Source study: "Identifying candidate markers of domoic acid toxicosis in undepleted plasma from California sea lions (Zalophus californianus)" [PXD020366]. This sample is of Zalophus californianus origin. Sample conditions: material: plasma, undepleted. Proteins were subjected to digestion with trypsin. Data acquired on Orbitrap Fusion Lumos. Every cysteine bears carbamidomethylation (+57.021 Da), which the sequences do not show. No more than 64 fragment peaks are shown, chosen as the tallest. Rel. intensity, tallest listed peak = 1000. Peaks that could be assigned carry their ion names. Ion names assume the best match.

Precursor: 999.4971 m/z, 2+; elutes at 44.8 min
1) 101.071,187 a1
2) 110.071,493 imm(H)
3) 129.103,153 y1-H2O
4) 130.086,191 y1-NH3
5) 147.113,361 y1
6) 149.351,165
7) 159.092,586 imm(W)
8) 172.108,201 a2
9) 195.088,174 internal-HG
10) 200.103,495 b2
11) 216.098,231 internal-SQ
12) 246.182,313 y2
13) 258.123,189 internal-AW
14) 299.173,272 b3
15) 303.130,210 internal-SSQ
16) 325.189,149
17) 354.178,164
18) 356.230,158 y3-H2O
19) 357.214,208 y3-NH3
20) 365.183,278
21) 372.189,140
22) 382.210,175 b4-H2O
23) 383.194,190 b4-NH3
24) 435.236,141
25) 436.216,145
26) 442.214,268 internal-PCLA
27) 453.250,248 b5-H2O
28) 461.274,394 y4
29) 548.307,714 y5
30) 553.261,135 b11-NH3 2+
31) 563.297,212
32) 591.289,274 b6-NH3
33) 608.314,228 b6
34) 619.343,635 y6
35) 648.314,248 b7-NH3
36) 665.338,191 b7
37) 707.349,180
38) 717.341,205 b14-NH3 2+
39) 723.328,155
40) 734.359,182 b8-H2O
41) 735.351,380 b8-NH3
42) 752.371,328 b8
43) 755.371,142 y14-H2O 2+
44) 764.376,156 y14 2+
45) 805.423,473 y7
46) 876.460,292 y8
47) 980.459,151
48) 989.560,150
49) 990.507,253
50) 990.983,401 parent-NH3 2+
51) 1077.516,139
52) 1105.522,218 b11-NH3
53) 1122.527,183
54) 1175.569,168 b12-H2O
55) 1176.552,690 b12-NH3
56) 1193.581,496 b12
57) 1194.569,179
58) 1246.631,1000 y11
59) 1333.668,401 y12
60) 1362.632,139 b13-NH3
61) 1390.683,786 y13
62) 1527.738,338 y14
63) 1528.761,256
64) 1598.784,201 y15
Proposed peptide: QAVTAHGSPCLAWASSQVK - 99%
Modified residues: only the fixed ones | Formula: C86H136N26O27S | Precursor error: +0.4 ppm | Explained intensity: 83% | Cleavages seen: 14 of 18 | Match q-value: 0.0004 | Protein match: Prothrombin (F2, A0A6P9EW85) | Location: 226-244 | Precursor neutral mass: 1996.980 Da | Order taken from the database: Q1-A2, P9-L11, S16-Q17